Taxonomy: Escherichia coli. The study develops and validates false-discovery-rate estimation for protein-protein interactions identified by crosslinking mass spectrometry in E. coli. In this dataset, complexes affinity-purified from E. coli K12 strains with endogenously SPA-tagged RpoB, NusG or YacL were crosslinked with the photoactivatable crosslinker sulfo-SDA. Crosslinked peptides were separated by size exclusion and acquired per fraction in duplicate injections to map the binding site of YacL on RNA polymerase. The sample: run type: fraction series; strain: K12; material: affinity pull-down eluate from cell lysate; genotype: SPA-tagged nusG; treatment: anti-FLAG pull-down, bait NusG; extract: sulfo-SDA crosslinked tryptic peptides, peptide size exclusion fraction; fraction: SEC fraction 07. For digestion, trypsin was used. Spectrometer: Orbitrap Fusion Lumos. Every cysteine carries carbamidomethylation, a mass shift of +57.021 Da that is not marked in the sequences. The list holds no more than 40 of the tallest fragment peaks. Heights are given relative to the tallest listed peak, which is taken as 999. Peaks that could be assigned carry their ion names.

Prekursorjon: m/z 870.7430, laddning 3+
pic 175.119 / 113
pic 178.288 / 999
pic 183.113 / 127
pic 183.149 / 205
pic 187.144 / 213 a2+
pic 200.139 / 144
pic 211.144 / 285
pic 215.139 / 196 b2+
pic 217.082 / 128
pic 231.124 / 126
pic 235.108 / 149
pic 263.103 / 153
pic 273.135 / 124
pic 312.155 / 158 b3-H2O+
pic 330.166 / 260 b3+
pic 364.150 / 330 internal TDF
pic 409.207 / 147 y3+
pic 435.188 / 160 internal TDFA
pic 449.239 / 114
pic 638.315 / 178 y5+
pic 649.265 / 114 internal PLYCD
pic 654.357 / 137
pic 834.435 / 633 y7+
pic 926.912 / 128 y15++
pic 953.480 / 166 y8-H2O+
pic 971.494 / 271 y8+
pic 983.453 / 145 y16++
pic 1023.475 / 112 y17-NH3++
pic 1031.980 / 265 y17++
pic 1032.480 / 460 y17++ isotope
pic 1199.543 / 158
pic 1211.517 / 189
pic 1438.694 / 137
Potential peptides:
1. ITDFAPLYCDEEGKHPVTQFDK (90%)
Calculated monoisotopic mass: 2609.2108 Da; Intensity explained: 54%; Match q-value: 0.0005; Source protein: DNA polymerase III subunit alpha (dnaE, Q8X8X5); Precursor neutral mass: 2609.207 Da; Residues the ladder does not order: I1-T2, F4-A5, Y8-K14, P16-V17, T18-Q19, F20-K22